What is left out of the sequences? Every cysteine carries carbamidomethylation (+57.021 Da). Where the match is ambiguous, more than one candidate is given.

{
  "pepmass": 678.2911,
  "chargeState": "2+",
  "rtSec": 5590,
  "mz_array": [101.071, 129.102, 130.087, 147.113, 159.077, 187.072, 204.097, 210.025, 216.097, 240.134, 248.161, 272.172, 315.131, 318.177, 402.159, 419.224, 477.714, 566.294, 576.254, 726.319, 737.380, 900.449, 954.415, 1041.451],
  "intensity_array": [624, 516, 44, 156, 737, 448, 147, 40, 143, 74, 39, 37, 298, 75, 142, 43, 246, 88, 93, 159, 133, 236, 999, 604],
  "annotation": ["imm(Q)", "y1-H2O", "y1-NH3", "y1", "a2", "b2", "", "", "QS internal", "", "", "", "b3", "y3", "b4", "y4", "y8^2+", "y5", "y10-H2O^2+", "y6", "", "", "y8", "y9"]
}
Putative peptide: DAQSPMCFTNGK, secure, 99%
Elemental formula: C55H86N16O20S2
Intensity explained: 88%
Cleavages seen: 8 of 11
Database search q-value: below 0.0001
Organism: Pseudomonas putida
Order not shown by the fragments: D1-A2, P5-M6, N10-G11

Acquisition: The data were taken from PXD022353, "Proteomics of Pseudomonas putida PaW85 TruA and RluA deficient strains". In terms of species, the sample is from Pseudomonas putida KT2440. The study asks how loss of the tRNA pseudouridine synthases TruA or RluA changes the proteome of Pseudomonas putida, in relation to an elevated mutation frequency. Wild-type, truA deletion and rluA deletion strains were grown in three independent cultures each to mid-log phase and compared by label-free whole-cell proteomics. Sample conditions: strain: PaW85 (KT2440 isogenic); material: whole cells; genotype: wild type; medium: M9 glucose + casamino acids; time: mid-log phase. enzyme=trypsin. The instrument in this experiment was LTQ Orbitrap XL.